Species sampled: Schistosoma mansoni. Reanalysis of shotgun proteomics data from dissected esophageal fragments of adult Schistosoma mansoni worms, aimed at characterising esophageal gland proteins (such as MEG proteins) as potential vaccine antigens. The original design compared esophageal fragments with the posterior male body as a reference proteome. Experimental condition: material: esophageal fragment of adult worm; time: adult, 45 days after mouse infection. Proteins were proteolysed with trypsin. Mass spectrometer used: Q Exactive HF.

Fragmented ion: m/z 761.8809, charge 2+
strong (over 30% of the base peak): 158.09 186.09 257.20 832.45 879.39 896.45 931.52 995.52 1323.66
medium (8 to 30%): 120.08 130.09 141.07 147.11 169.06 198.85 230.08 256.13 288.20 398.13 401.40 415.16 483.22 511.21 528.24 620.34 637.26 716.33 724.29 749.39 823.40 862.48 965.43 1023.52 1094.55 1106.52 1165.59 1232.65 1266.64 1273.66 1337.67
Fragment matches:
- imm. F, 120.08
- y1-NH3, 130.09
- y1, 147.11
- a2, 158.09
- b2-NH3, 169.06
- b2, 186.09
- int(DN), 230.08
- b4-NH3, 398.13
- b4, 415.16
- b5-NH3, 511.21
- b5, 528.24
- y6, 749.39
- y7-CH4SO, 832.45
- y7, 896.45
- y8-CH4SO, 931.52
- y8, 995.52
- y11, 1337.67
Putative IDs:
#1 NADNIVFM[Oxidation]DQVLK: firm, 99%
PTMs: oxidation on M8 | Molecular formula: C66H107N17O22S | Error: -1.6 ppm | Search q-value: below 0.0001 | Precursor neutral mass: 1521.747 Da | Order not fixed by the main ion series: N1-A2, D3-N4, M8-L12
Another precursor seems to contribute: LNHDDELQLTNLYENPNSR (3+), giving y6 716.33, b6 724.29, y7 879.39, b8 965.43, y9 1106.52